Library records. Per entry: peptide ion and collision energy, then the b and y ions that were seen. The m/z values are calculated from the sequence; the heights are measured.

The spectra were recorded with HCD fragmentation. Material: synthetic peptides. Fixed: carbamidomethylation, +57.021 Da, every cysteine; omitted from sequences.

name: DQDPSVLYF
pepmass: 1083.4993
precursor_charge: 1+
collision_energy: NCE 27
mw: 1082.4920
peaks:
- [244.093, 12, "b(2)"]
- [329.150, 6, "y(2)"]
- [359.120, 36, "b(3)"]
- [442.234, 2, "y(3)"]
- [456.173, 7, "b(4)"]
- [541.302, 2, "y(4)"]
- [543.205, 11, "b(5)"]
- [642.273, 65, "b(6)"]
- [725.387, 32, "y(6)"]
- [755.357, 100, "b(7)"]
- [840.414, 2, "y(7)"]
- [918.420, 42, "b(8)"]

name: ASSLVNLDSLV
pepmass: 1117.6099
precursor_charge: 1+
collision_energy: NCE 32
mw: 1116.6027
peaks:
- [159.076, 11, "b(2)"]
- [231.170, 6, "y(2)"]
- [246.108, 48, "b(3)"]
- [318.202, 5, "y(3)"]
- [359.193, 100, "b(4)"]
- [458.261, 58, "b(5)"]
- [572.304, 39, "b(6)"]
- [660.356, 6, "y(6)"]
- [685.388, 74, "b(7)"]
- [759.425, 5, "y(7)"]
- [800.415, 15, "b(8)"]
- [887.447, 16, "b(9)"]
- [1000.531, 6, "b(10)"]

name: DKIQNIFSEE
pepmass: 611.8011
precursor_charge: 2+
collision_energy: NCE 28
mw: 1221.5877
peaks:
- [148.060, 100, "y(1)"]
- [244.129, 19, "b(2)"]
- [277.103, 32, "y(2)"]
- [300.161, 2, "b(5)(2+)"]
- [356.703, 9, "b(6)(2+)"]
- [357.213, 18, "b(3)"]
- [364.135, 50, "y(3)"]
- [430.237, 3, "b(7)(2+)"]
- [473.753, 6, "b(8)(2+)"]
- [485.272, 26, "b(4)"]
- [511.203, 43, "y(4)"]
- [538.275, 2, "b(9)(2+)"]
- [554.288, 3, "y(9)(2+)"]
- [599.315, 22, "b(5)"]
- [624.288, 6, "y(5)"]
- [712.399, 60, "b(6)"]
- [738.330, 7, "y(6)"]
- [859.467, 43, "b(7)"]
- [866.389, 3, "y(7)"]
- [946.499, 23, "b(8)"]
- [979.473, 1, "y(8)"]
- [1075.542, 23, "b(9)"]

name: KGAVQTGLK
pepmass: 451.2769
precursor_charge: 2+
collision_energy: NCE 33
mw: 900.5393
peaks:
- [147.113, 40, "y(1)"]
- [186.124, 6, "b(2)"]
- [257.161, 3, "b(3)"]
- [260.197, 10, "y(2)"]
- [317.218, 21, "y(3)"]
- [356.229, 6, "b(4)"]
- [418.266, 33, "y(4)"]
- [484.288, 5, "b(5)"]
- [546.325, 17, "y(5)"]
- [585.336, 2, "b(6)"]
- [642.357, 13, "b(7)"]
- [645.393, 16, "y(6)"]
- [716.430, 22, "y(7)"]
- [755.441, 15, "b(8)"]
- [773.452, 100, "y(8)"]

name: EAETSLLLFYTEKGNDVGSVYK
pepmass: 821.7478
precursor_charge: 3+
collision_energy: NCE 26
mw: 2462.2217
peaks:
- [147.113, 7, "y(1)"]
- [201.087, 18, "b(2)"]
- [310.176, 15, "y(2)"]
- [330.130, 8, "b(3)"]
- [409.245, 3, "y(3)"]
- [431.177, 4, "b(4)"]
- [496.277, 3, "y(4)"]
- [518.209, 1, "b(5)"]
- [533.780, 4, "y(10)(2+)"]
- [553.298, 11, "y(5)"]
- [598.301, 4, "y(11)(2+)"]
- [631.293, 1, "b(6)"]
- [648.825, 19, "y(12)(2+)"]
- [652.366, 13, "y(6)"]
- [730.357, 35, "y(13)(2+)"]
- [744.377, 3, "b(7)"]
- [767.393, 5, "y(7)"]
- [803.891, 80, "y(14)(2+)"]
- [860.433, 100, "y(15)(2+)"]
- [881.436, 3, "y(8)"]
- [916.975, 99, "y(16)(2+)"]
- [938.458, 17, "y(9)"]
- [973.517, 61, "y(17)(2+)"]
- [1004.530, 7, "b(9)"]
- [1017.033, 67, "y(18)(2+)"]
- [1066.553, 8, "y(10)"]
- [1067.557, 62, "y(19)(2+)"]
- [1132.078, 38, "y(20)(2+)"]
- [1167.593, 5, "b(10)"]
- [1195.595, 4, "y(11)"]
- [1296.643, 6, "y(12)"]
- [1459.706, 6, "y(13)"]
- [1606.775, 5, "y(14)"]
- [1719.859, 2, "y(15)"]

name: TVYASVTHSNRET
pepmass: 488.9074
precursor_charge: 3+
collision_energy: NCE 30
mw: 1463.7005
peaks:
- [120.066, 5, "y(1)"]
- [201.123, 28, "b(2)"]
- [364.187, 2, "b(3)"]
- [372.175, 9, "y(6)(2+)"]
- [422.699, 14, "y(7)(2+)"]
- [472.233, 6, "y(8)(2+)"]
- [515.749, 37, "y(9)(2+)"]
- [519.252, 4, "y(4)"]
- [522.256, 2, "b(5)"]
- [551.268, 36, "y(10)(2+)"]
- [606.284, 20, "y(5)"]
- [632.799, 100, "y(11)(2+)"]
- [682.334, 4, "y(12)(2+)"]
- [743.343, 21, "y(6)"]
- [844.391, 27, "y(7)"]
- [943.459, 4, "y(8)"]
- [1030.491, 10, "y(9)"]
- [1101.528, 2, "y(10)"]

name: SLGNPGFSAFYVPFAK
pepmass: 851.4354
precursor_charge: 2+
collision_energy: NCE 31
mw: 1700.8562
peaks:
- [147.113, 4, "y(1)"]
- [201.123, 37, "b(2)"]
- [218.150, 8, "y(2)"]
- [258.145, 12, "b(3)"]
- [365.218, 4, "y(3)"]
- [372.188, 18, "b(4)"]
- [462.271, 100, "y(4)"]
- [526.262, 3, "b(6)"]
- [561.340, 14, "y(5)"]
- [665.845, 51, "y(12)(2+)"]
- [673.330, 4, "b(7)"]
- [724.403, 13, "y(6)"]
- [871.471, 18, "y(7)"]
- [942.508, 15, "y(8)"]
- [1029.540, 34, "y(9)"]
- [1141.531, 1, "b(11)"]
- [1176.609, 11, "y(10)"]
- [1233.630, 14, "y(11)"]
- [1240.600, 2, "b(12)"]
- [1330.683, 55, "y(12)"]
- [1501.747, 4, "y(14)"]

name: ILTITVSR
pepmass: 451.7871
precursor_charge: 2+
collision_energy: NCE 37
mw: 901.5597
peaks:
- [175.119, 18, "y(1)"]
- [227.175, 21, "b(2)"]
- [262.151, 7, "y(2)"]
- [328.223, 4, "b(3)"]
- [361.219, 9, "y(3)"]
- [462.267, 47, "y(4)"]
- [575.351, 26, "y(5)"]
- [676.399, 100, "y(6)"]
- [789.483, 20, "y(7)"]

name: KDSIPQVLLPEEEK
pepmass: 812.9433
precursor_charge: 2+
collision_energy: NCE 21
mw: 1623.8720
peaks:
- [147.113, 12, "y(1)"]
- [244.129, 23, "b(2)"]
- [276.155, 14, "y(2)"]
- [331.161, 3, "b(3)"]
- [405.198, 7, "y(3)"]
- [444.245, 61, "b(4)"]
- [541.298, 2, "b(5)"]
- [591.324, 8, "y(10)(2+)"]
- [631.293, 49, "y(5)"]
- [669.357, 4, "b(6)"]
- [739.891, 2, "b(13)(2+)"]
- [744.377, 22, "y(6)"]
- [768.425, 11, "b(7)"]
- [857.461, 13, "y(7)"]
- [881.509, 16, "b(8)"]
- [956.530, 4, "y(8)"]
- [994.593, 35, "b(9)"]
- [1084.589, 3, "y(9)"]
- [1181.641, 100, "y(10)"]
- [1220.688, 4, "b(11)"]
- [1294.725, 2, "y(11)"]
- [1381.757, 9, "y(12)"]
- [1478.774, 4, "b(13)"]
- [1496.784, 9, "y(13)"]

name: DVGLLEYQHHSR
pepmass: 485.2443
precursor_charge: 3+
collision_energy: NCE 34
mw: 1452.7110
peaks:
- [175.119, 55, "y(1)"]
- [215.103, 71, "b(2)"]
- [262.151, 44, "y(2)"]
- [268.638, 10, "y(4)(2+)"]
- [272.124, 53, "b(3)"]
- [332.667, 4, "y(5)(2+)"]
- [385.208, 3, "b(4)"]
- [399.210, 67, "y(3)"]
- [414.199, 49, "y(6)(2+)"]
- [478.720, 46, "y(7)(2+)"]
- [535.262, 92, "y(8)(2+)"]
- [536.269, 74, "y(4)"]
- [591.804, 16, "y(9)(2+)"]
- [620.315, 100, "y(10)(2+)"]
- [627.335, 1, "b(6)"]
- [664.327, 33, "y(5)"]
- [827.391, 43, "y(6)"]
- [956.433, 32, "y(7)"]
- [1069.517, 11, "y(8)"]

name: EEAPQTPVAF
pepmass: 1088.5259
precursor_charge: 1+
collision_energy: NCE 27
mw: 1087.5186
peaks:
- [237.123, 5, "y(2)"]
- [259.092, 2, "b(2)"]
- [330.130, 6, "b(3)"]
- [336.192, 2, "y(3)"]
- [427.182, 2, "b(4)"]
- [433.245, 100, "y(4)"]
- [534.292, 38, "y(5)"]
- [555.241, 7, "b(5)"]
- [656.289, 57, "b(6)"]
- [662.351, 2, "y(6)"]
- [753.341, 3, "b(7)"]
- [759.404, 85, "y(7)"]
- [830.441, 22, "y(8)"]
- [852.410, 13, "b(8)"]
- [923.447, 15, "b(9)"]

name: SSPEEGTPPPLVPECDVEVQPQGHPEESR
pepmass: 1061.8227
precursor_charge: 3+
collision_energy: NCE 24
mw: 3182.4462
peaks:
- [262.151, 1, "y(2)"]
- [401.167, 1, "b(4)"]
- [518.744, 4, "y(9)(2+)"]
- [530.209, 4, "b(5)"]
- [587.231, 1, "b(6)"]
- [617.289, 4, "y(5)"]
- [688.278, 19, "b(7)"]
- [996.939, 18, "y(17)(2+)"]
- [1036.481, 6, "y(9)"]
- [1046.474, 1, "y(18)(2+)"]
- [1151.542, 4, "y(20)(2+)"]
- [1164.539, 1, "y(10)"]
- [1191.589, 2, "b(12)"]
- [1200.068, 12, "y(21)(2+)"]
- [1248.595, 100, "y(22)(2+)"]
- [1299.119, 4, "y(23)(2+)"]
- [1327.629, 6, "y(24)(2+)"]
- [1392.151, 2, "y(25)(2+)"]
- [1392.650, 2, "y(12)"]
- [1992.872, 1, "y(17)"]

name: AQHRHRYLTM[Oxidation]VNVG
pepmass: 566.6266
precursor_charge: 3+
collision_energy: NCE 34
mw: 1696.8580
peaks:
- [175.108, 17, "y(2)"]
- [200.103, 3, "b(2)"]
- [289.151, 1, "y(3)"]
- [337.162, 1, "b(3)"]
- [393.715, 3, "b(6)(2+)"]
- [475.247, 3, "b(7)(2+)"]
- [493.263, 3, "b(4)"]
- [531.789, 9, "b(8)(2+)"]
- [582.313, 40, "b(9)(2+)"]
- [655.830, 100, "b(10)(2+)"]
- [705.365, 36, "b(11)(2+)"]
- [749.386, 3, "y(7)"]
- [762.386, 74, "b(12)(2+)"]

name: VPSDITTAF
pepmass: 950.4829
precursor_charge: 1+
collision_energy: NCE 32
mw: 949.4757
peaks:
- [166.086, 2, "y(1)"]
- [197.128, 17, "b(2)"]
- [237.123, 6, "y(2)"]
- [284.160, 7, "b(3)"]
- [338.171, 2, "y(3)"]
- [399.187, 100, "b(4)"]
- [439.219, 3, "y(4)"]
- [512.271, 37, "b(5)"]
- [613.319, 12, "b(6)"]
- [714.367, 5, "b(7)"]
- [785.404, 5, "b(8)"]
- [851.415, 4, "y(8)"]